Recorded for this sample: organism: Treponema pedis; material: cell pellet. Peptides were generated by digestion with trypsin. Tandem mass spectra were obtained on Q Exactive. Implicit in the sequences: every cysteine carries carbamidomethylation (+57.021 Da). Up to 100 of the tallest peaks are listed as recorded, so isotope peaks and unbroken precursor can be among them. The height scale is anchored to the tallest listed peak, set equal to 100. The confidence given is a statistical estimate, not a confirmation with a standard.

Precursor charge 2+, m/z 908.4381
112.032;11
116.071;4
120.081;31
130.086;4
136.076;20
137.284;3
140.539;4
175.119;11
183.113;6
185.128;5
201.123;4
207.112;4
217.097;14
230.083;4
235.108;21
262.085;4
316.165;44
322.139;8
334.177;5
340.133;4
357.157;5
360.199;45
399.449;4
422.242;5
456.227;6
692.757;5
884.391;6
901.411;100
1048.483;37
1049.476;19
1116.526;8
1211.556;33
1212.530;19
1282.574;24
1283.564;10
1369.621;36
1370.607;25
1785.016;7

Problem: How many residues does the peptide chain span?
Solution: 17 residues.

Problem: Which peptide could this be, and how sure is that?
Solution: FSVISAYFPNSQDGGAR
Conf.: 0.99
Next best: -

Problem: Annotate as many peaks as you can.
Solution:
- y1, 175.119
- y4, 360.199
- y9, 901.411
- y10, 1048.483
- y11, 1211.556
- y12, 1282.574
- y13, 1369.621
- b2, 235.108
- b3, 334.177
- y9-NH3, 884.391
- b2-H2O, 217.097
- b3-H2O, 316.165
- a2, 207.112
- IS-H2O internal, 183.113
- IS internal, 201.123
- SAY internal, 322.139
- imm(F), 120.081
- imm(Y), 136.076

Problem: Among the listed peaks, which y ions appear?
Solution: y1, y4, y9, y10, y11, y12 and y13.

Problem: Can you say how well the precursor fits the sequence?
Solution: m/z (calc) = 908.4367; error = +1.6 ppm.

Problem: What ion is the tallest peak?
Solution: The peak at m/z 901.411 belongs to y9, i.e. the last 9 residues (PNSQDGGAR), charge 1+.